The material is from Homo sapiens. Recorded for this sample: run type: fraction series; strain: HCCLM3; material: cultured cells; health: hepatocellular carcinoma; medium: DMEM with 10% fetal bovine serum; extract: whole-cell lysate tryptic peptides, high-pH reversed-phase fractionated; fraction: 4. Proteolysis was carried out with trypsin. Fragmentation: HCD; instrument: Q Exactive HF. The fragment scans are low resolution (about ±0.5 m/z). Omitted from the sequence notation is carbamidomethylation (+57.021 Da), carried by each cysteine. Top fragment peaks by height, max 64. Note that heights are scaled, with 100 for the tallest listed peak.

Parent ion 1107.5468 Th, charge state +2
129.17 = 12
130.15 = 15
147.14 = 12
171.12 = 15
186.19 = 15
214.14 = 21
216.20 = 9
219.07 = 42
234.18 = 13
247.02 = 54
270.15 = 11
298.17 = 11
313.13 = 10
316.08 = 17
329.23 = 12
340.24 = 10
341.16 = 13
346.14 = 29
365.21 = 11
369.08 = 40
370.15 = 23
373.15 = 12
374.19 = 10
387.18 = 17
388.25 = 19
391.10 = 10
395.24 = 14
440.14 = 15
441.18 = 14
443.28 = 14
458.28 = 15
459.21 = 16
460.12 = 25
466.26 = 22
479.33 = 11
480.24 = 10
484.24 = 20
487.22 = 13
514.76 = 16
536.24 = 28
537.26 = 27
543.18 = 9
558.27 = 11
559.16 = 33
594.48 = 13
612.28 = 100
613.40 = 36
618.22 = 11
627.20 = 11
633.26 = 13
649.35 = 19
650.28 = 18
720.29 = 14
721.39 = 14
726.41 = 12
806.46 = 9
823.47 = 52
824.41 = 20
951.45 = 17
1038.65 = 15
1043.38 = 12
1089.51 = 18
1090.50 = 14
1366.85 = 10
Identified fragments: 612.28 [y6], 247.02 [b2], 823.47 [y8], 219.07 [a2], 613.40 [y6+i], 559.16 [b5], 346.14 [b3], 460.12 [b4], 824.41 [y8+i], 951.45 [y9], 1038.65 [y10], 633.26 [y12²⁺], 147.14 [y1], 726.41 [y7], 313.13 [y3-H2O], 1366.85 [y13]
Peptide: DMVNVCETNLSKPNPPSLAK
Assignment confidence: confident
Competing matches: -
PTMs: only the fixed ones; Calculated monoisotopic mass: 2213.0820 Da; Mass error: -1.4 ppm; Share of listed intensity explained: 40%; Bond coverage: 12 of 19; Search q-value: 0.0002; Source protein: Protein mono-ADP-ribosyltransferase PARP4 (PARP4, Q9UKK3); Protein positions: 355-374